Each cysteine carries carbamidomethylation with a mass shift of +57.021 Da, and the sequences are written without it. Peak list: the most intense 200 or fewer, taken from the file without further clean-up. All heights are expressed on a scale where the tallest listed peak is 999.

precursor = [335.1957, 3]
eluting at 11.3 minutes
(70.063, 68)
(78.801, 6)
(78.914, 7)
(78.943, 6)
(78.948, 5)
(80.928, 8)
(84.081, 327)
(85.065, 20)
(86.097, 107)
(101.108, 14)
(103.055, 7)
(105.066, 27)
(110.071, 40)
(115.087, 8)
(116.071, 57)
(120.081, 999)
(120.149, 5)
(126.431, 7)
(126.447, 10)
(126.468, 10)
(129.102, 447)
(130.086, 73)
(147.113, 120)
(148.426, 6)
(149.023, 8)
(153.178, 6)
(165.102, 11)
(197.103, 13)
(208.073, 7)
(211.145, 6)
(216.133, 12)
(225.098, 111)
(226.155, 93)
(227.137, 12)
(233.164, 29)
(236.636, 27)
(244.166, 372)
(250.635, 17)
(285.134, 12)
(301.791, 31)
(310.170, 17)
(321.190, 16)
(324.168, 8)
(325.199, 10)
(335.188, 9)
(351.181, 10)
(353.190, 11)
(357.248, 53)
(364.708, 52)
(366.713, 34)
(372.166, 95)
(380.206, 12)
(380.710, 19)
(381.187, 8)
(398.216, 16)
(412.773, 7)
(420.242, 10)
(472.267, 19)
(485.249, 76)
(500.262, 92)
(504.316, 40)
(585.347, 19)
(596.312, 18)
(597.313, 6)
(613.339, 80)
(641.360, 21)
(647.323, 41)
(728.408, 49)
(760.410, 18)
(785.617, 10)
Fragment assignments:
147.113 → y1 +K
244.166 → y2 +P
357.248 → y3 +L
504.316 → y4 +F
321.190 → y5(2+) +H
728.408 → y6 +S
364.708 → y6(2+)
500.262 → b4
250.635 → b4(2+)
647.323 → b5 +F
324.168 → b5(2+)
760.410 → b6 +L
380.710 → b6(2+)
129.102 → y1-H2O
130.086 → y1-NH3
226.155 → y2-H2O
227.137 → y2-NH3
420.242 → y7-NH3(2+)
472.267 → a4
197.103 → SH-CO internal
211.145 → LP internal
216.133 → KS internal
225.098 → SH internal
285.134 → HF internal
353.190 → KSH internal
372.166 → SHF internal
398.216 → HFL internal
485.249 → SHFL internal
70.063 → Imm-P
84.081 → Imm-K-NH3
86.097 → Imm-L/I
101.108 → Imm-K
110.071 → Imm-H
120.081 → Imm-F
Match: FKSHFLPK 0.99
Mods: none | Monoisotopic mass: 1002.5651 Da | Mass error: +0.2 ppm | Explained intensity: 86% | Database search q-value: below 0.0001 | Protein match: SGNH hydrolase-type esterase domain-containing protein (SMACR_00309, A0A8S9A7G1) | Position in protein: 68-75 | Species: Sordaria macrospora | Neutral mass: 1002.565 Da

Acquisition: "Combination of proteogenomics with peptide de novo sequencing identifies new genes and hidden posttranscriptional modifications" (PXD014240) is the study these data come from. The material is from Sordaria macrospora. The sample: strain: R19027 (wild type); genotype: wild type; genome: PRJNA391581; material: mycelium; time: 7 days; medium: BMM liquid medium; method: trypsin digestion, pH 8. The peptides result from digestion with trypsin.